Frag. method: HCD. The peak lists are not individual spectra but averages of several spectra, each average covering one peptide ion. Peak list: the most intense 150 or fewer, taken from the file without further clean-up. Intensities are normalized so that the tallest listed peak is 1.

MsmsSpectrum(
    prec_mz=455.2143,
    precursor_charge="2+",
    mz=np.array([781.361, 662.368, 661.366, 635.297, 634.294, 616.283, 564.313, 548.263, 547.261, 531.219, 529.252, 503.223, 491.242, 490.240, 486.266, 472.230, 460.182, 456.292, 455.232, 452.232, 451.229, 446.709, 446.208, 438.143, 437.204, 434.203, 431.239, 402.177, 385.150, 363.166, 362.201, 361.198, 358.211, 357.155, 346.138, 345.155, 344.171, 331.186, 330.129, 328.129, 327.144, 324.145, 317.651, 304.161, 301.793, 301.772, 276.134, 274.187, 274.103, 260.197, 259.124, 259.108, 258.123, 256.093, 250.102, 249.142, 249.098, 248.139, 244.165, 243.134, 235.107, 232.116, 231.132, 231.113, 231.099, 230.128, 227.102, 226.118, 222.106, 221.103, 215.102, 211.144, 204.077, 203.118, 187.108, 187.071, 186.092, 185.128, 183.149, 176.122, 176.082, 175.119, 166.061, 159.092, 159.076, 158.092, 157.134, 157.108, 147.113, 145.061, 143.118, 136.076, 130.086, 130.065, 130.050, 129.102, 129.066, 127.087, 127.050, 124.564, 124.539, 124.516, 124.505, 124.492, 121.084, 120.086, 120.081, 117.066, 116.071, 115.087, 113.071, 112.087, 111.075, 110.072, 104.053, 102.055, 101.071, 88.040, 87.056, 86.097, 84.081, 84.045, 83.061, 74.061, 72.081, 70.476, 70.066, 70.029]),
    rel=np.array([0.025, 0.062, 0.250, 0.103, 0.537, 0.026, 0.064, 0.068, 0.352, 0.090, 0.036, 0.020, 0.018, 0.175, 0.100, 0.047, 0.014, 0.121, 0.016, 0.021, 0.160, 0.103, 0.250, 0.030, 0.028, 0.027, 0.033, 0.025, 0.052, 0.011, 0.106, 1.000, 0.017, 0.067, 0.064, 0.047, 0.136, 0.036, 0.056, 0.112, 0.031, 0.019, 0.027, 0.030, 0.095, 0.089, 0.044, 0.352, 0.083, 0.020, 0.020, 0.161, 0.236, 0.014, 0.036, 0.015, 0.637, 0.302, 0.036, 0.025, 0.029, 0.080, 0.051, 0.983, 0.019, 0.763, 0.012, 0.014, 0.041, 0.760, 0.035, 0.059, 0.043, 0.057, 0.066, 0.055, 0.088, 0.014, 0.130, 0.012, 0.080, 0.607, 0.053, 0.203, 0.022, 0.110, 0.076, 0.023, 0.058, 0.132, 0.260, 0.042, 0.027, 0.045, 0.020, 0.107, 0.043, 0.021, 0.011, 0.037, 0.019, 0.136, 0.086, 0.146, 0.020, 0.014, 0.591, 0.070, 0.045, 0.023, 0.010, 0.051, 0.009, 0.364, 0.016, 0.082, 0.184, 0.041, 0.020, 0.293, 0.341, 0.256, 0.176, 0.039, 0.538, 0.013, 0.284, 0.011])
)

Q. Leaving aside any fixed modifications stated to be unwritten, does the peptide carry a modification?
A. No modification to report.

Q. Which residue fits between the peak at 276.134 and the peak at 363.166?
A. The gap equals 87.032 and corresponds to serine (S), which has a residue mass of 87.032.

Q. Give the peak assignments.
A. 361.198 y2, 175.119 y1, 120.081 F immonium, 634.294 y5, 547.261 y4, 248.139 a2, 84.045 E-H2O immonium, 446.208 precursor-H2O^2, 258.123 b2-H2O, 159.092 W immonium, 101.071 a1, 490.240 y3, 259.108 b2-NH3, 344.171 y2-NH3, 158.092 y1-NH3, 362.201 y2+i, 635.297 y5+i, 446.709 precursor-H2O^2+i, 531.219 b5-H2O, 274.103 internal-SGE, 102.055 E immonium, 548.263 y4+i, 346.138 b3-NH3, 112.087 R-NH3 immonium, 345.155 b3-H2O, 472.230 y3-H2O, 276.134 b2, 529.252 y4-H2O, 317.651 y5^2, 616.283 y5-H2O, 781.361 y6, 402.177 b4-H2O, 157.108 y1-H2O, 259.124 b2-H2O+i, 121.084 F immonium+i, 491.242 y3+i, 249.142 a2+i, 460.182 internal-SGEW, 256.093 internal-SGE-H2O, 176.122 y1+i, 363.166 b3

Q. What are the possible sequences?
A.
  QFSGEWR | 0.99